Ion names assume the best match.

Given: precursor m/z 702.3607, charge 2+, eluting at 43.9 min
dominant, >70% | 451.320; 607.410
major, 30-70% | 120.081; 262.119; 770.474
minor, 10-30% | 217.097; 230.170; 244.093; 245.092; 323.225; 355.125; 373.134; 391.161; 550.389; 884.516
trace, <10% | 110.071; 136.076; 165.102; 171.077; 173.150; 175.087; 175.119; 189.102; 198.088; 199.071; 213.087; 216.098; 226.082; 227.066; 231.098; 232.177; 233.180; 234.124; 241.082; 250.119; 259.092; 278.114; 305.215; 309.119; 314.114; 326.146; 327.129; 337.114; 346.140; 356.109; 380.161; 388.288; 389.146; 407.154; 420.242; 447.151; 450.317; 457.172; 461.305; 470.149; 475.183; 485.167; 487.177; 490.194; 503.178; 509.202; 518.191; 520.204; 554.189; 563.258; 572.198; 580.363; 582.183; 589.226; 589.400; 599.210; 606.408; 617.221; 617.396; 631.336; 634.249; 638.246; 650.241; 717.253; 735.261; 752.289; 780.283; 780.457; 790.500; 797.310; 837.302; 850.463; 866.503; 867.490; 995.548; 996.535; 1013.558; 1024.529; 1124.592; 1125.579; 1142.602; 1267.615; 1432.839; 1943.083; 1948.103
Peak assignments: immonium F = 120.081, immonium Y = 136.076, int NE-CO = 216.098, int NE-H2O = 226.082, int EE-CO = 231.098, a2 = 234.124, int EE-H2O = 241.082, int NE = 244.093, b2-NH3 = 245.092, int NY-CO = 250.119, int EE = 259.092, b2 = 262.119, int NY = 278.114, cleaved tag = 305.215, int NEE-H2O = 355.125, int NEE = 373.134, int ENY-H2O = 389.146, b3 = 391.161, int ENY = 407.154, y1 = 451.320, int NEEN = 487.177, b4-NH3 = 503.178, b4 = 520.204, y2 = 550.389, y3-H2O = 589.400, y3 = 607.410, b5-NH3 = 617.221, b5 = 634.249, y4 = 770.474, b6-NH3 = 780.283, b6 = 797.310, b7-NH3 = 837.302, y5-NH3 = 867.490, y5 = 884.516, y6-H2O = 995.548, y6-NH3 = 996.535, y6 = 1013.558, y7-H2O = 1124.592, y7-NH3 = 1125.579, y7 = 1142.602
Proposed sequence: FNEENYGVK[TMTpro] (confidence 99%)
Modifications: a TMTpro tag on K9; Molecular formula: C57[13C]7H95N13[15N]2O20; Monoisotopic mass: 1402.7053 Da; Precursor mass error: +1.1 ppm; Explained intensity: 74%; Bond coverage: 7 of 8; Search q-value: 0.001; Measured neutral mass: 1402.707 Da; Residues whose order the peaks leave open: F1-N2

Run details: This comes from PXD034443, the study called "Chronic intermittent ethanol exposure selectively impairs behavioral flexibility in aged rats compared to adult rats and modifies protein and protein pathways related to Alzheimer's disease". The sample originates from Rattus norvegicus. Sample details: material: hippocampus; time: young adult (8 weeks old at start); tmt mix: ethanol gavage and water gavage rats; fraction: 12. Protein cleavage by trypsin. Tandem mass spectra were obtained on Q Exactive HF.